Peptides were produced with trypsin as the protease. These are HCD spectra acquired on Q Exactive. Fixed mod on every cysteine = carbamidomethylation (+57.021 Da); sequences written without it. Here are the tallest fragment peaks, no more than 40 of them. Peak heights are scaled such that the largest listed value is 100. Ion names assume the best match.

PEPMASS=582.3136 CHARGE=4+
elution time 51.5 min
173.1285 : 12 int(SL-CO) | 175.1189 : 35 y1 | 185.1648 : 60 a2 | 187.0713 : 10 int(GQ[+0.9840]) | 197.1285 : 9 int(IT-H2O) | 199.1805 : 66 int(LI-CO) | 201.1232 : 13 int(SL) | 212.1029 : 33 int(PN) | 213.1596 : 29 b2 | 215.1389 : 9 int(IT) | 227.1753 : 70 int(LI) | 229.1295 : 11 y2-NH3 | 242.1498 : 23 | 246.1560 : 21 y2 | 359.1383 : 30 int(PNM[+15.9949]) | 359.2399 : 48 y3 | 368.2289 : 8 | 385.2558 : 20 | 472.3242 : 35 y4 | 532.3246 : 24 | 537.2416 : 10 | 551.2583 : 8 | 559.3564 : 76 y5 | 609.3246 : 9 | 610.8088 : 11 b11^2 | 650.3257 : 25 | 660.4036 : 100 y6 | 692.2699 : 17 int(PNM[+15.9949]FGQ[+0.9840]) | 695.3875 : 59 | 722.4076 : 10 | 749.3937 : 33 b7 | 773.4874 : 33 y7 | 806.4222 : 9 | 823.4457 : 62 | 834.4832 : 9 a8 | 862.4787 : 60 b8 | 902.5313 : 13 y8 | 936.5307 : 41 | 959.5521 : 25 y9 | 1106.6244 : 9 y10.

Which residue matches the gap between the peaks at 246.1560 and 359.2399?
The separation is 113.0839, consistent with leucine or isoleucine (L/I) at residue mass 113.0841.

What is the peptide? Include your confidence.
VIVAHDNIPNM[+15.9949]FGQ[+0.9840]ITSLIAR
Posterior probability: 95%
Alternatives: -

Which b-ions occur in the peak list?
b2, b7, b8 and b11.

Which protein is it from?
D-3-phosphoglycerate dehydrogenase (Cthe_3035, A3DJV2, Acetivibrio thermocellus), residues 320 to 340.

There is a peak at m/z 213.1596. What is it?
m/z 213.1596 is due to b2, that is, the first 2 residues (VI), charge 1+.

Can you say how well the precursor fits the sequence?
Error +4.4 ppm vs. calculated m/z 582.3111.